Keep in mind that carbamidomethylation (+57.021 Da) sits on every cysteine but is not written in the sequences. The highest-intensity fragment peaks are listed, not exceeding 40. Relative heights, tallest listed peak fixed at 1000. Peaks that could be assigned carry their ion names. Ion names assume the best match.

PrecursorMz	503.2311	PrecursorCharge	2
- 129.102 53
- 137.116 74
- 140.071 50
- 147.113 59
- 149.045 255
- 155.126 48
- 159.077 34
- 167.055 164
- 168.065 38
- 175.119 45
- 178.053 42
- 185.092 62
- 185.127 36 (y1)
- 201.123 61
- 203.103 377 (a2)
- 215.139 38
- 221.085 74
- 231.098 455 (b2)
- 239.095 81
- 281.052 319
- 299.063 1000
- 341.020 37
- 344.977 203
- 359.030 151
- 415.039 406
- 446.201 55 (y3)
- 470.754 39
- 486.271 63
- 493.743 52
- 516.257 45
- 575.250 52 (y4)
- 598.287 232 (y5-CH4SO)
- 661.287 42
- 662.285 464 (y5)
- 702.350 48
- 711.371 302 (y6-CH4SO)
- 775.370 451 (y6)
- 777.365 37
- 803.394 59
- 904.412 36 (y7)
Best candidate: TEISEM[Oxidation]NR[Label:13C(6)15N(4)], 0.99
PTMs: oxidation on M6 and a heavy SILAC label on R8 | Chemical formula: C32[13C]6H66N8[15N]4O17S | Explained intensity: 40% | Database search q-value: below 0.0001 | Protein match: Keratin, type II cytoskeletal 8 (KRT8, P05787) | Residues: 305-312 | Measured neutral mass: 1004.448 Da | Residues whose order the peaks leave open: M6-N7

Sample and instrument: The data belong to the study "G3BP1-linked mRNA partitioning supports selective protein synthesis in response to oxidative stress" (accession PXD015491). Sample origin: Homo sapiens. Conditions of this sample: strain: PC-3; material: cells; extract: streptavidin pull-down of APEX-biotinylated proteins; silac mix: light empty-vector APEX control and heavy APEX-G3BP1. Protease: trypsin. These are HCD spectra acquired on Orbitrap Fusion Lumos.